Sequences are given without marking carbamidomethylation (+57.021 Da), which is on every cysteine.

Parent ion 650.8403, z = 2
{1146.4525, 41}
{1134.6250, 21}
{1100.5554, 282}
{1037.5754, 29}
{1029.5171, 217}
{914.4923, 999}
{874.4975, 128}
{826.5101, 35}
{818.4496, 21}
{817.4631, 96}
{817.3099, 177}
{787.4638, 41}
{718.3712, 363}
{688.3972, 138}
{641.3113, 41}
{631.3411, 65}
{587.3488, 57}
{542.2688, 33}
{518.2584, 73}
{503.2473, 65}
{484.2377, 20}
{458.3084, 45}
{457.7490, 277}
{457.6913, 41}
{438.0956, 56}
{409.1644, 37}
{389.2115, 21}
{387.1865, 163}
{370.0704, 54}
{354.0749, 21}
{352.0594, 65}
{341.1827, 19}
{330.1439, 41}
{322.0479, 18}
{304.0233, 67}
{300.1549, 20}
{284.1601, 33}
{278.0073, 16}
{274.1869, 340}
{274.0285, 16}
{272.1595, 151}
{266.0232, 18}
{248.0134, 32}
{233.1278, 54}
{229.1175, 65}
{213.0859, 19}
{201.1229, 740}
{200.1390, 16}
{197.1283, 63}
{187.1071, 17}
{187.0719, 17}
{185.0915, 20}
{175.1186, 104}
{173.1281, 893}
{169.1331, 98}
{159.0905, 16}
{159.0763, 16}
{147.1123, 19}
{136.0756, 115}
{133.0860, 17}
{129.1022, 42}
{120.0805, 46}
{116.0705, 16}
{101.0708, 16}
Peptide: SLADPVSIEDVR [very high, 99%]
Monoisotopic mass: 1299.6670 Da
Precursor mass error: -0.8 ppm
Bonds covered: 10 of 11
Taxon: Nezara viridula
Precursor neutral mass: 1299.666 Da
Order not shown by the fragments: S1-L2
Marked peaks:
175.1186 y1+
274.1869 y2+
389.2115 y3+
518.2584 y4+
631.3411 y5+
718.3712 y6+
914.4923 y8+
457.7490 y8++
1029.5171 y9+
1100.5554 y10+
201.1229 b2+
272.1595 b3+
387.1865 b4+
484.2377 b5+
542.2688 y10-NH3++
173.1281 a2+
159.0763 AD-CO internal
169.1331 PV-CO internal
185.0915 DP-CO internal
187.0719 AD internal
187.1071 VS internal
197.1283 PV internal
213.0859 DP internal
284.1601 PVS internal
300.1549 LAD internal
641.3113 PVSIED internal

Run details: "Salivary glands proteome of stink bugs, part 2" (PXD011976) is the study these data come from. Sample from Nezara viridula. Sample details: material: salivary glands; sex and stage: mature female; extract: soluble protein extract, trypsin digest. The sample was digested using trypsin. Mass spectrometer: Q Exactive Plus.